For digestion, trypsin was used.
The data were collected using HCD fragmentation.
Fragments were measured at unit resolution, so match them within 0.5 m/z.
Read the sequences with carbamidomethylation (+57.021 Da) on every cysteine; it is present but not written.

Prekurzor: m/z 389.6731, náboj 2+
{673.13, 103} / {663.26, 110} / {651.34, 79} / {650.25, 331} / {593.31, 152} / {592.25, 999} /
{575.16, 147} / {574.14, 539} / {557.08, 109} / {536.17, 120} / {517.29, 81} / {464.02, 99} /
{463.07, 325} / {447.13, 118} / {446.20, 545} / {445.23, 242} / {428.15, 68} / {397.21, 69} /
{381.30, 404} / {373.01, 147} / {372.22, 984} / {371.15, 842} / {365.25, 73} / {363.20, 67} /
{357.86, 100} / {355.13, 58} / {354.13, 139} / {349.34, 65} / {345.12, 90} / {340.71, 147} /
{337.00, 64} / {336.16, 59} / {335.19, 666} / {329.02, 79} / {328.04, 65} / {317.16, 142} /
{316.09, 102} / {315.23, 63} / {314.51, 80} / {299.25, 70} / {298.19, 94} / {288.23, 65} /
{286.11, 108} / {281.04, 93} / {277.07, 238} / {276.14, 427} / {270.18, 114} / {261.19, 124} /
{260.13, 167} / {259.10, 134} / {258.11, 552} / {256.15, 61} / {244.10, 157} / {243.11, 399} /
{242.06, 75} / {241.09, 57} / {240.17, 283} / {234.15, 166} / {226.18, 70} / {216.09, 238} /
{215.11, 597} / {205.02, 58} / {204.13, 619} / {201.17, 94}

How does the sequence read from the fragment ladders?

The precursor has m/z 389.6731 and charge 2+, which gives a neutral mass of 777.332 Da.

Starting from water plus a proton (19.018), the y series reads from the C-terminus:
y2 204.13: +185.11 = a gap that fits A + N, or G + K/Q (order open)
y3 335.19: +131.06 = M
y4 463.07: +127.88 = K/Q
y5 592.25: +129.18 = E
y6 663.26: +71.01 = A
Subtracting the last y ion from MH+: 115.08 = D

The steps fix DAE(K/Q)M{185.11}, where a mass stands for residues that they leave open.

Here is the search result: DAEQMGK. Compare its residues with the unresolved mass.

GK accounts for the 185.11 gap (calc. 185.116).
Calculated mass 777.333 Da; observed 777.332 Da.

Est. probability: 99%
Ion assignments: y2 (204.13), b3 (316.09), y3-H2O (317.16), y3 (335.19), y4 (463.07), y4 isotope (464.02), y5 (592.25), y5 isotope (593.31), y6 (663.26)